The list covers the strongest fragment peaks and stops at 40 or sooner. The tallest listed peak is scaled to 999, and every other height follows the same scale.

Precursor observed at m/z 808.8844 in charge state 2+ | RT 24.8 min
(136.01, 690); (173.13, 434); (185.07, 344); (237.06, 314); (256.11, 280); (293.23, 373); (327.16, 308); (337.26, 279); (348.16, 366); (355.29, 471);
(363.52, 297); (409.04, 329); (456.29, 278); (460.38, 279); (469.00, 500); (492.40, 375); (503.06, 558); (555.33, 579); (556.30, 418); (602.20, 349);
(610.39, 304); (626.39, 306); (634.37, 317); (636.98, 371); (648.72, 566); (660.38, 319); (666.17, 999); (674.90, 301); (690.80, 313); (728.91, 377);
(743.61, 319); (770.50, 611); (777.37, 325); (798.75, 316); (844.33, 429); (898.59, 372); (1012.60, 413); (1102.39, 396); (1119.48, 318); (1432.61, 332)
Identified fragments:
m/z 355.29: y3
m/z 770.50: y7
m/z 898.59: y8
m/z 1012.60: y9
m/z 1432.61: y12
m/z 185.07: b2
m/z 348.16: b3
m/z 337.26: y3-H2O
m/z 460.38: b4-NH3
m/z 136.01: imm(Y)
Suggested sequence: ALYEQNQSDVNEAK[Label:13C(6)15N(2)]
ID confidence: 0.99
Mods: a heavy SILAC label on K14 | Molecular formula: C61[13C]6H105N17[15N]2O27 | Precursor error: -1.7 ppm | Cleavages seen: 6 of 13 | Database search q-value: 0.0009 | From protein: DNA replication complex GINS protein PSF1 (GINS1, Q14691) | Location: 38-51 | Protein's organism: Homo sapiens | Residues the ladder does not order: A1-L2, E4-Q5, S8-N11, E12-K14

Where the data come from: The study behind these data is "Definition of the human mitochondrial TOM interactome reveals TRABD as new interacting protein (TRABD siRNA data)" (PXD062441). Species of origin: Homo sapiens. Recorded for this sample: strain: HEK293 Flp-In T-REx; material: whole cell lysate; medium: SILAC DMEM high glucose with 10% dialyzed FBS; time: 72 h after siRNA transfection; silac mix: TRABD siRNA versus non-targeting siRNA. The protease here was trypsin. Mass spectrometer: Orbitrap Ascend. Fragmentation method: HCD. Fragment m/z values are accurate only to about 0.5.